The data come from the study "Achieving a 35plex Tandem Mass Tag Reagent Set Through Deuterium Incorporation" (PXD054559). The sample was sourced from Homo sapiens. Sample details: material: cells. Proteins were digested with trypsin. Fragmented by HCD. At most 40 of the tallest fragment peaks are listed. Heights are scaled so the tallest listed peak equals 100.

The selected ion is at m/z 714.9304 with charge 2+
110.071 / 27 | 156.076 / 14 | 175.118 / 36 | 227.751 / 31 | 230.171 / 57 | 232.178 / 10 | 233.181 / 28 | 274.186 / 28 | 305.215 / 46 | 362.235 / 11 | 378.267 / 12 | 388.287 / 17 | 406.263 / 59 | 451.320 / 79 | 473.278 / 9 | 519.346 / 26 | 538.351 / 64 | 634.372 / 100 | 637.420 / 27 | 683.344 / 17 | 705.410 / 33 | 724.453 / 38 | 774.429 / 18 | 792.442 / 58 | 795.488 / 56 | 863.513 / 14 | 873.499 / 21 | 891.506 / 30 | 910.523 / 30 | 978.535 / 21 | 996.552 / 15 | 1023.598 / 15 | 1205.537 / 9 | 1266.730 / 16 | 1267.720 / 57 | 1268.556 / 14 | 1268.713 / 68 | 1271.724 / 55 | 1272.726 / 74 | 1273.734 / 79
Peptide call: [TMTpro]-TIDASVSK[TMTpro]
Probability correct: 0.99
Other possibilities: -
Cleavages seen: 7 of 7; Taxon: Homo sapiens; Measured neutral mass: 1427.846 Da; Residues whose order the peaks leave open: none
Assigned peaks: y1 (451.32), y2 (538.35), y3 (637.42), y4 (724.45), y5 (795.49), y6 (910.52), y7 (1023.60), b1 (406.26), b2 (519.35), b3 (634.37), b4 (705.41), b5 (792.44), b6 (891.51), b7 (978.54), b5-18 (774.43), b6-18 (873.50), a1 (378.27), a6 (863.51), cleaved tag (305.22)